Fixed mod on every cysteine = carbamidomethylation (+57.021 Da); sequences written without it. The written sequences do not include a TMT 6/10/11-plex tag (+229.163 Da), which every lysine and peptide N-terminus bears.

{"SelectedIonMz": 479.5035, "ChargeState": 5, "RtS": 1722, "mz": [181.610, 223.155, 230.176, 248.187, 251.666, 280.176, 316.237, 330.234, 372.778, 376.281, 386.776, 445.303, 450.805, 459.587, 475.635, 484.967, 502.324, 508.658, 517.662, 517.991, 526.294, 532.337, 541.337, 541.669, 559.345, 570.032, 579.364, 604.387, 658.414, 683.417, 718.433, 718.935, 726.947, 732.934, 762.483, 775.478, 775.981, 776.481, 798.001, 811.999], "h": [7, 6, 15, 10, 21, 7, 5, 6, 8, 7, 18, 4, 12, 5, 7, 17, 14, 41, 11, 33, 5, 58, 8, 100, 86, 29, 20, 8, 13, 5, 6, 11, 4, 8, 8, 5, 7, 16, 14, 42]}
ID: ALKEPARPMVAIVGGS[Dehydrated]K - fairly high
Modifications: dehydration on S16
Theoretical neutral mass: 2392.4597 Da
Cleavages seen: 9 of 16
Order not fixed by the main ion series: A1-E4, P5-M9
Annotation:
y2(2+) 223.155
y3(2+) 251.666
y4(2+) 280.176
y1 376.281
y2 445.303
b4(2+) 450.805
b9(3+) 484.967
y3 502.324
b10(3+) 517.991
y4-H2O 541.337
b11(3+) 541.669
y4 559.345
b12(3+) 579.364
b7-NH3(2+) 604.387
y5 658.414
b9-NH3(2+) 718.433
b9(2+) 726.947
b10(2+) 776.481
b11(2+) 811.999

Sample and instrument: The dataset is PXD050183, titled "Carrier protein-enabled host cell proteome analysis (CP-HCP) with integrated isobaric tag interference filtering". The sample is from Escherichia coli. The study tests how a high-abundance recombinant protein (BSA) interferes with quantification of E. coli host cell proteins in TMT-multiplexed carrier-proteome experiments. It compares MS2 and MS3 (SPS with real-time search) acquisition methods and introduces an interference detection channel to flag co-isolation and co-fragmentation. The enzyme used for digestion was trypsin. MS instrument: Orbitrap Fusion | fragmentation: HCD.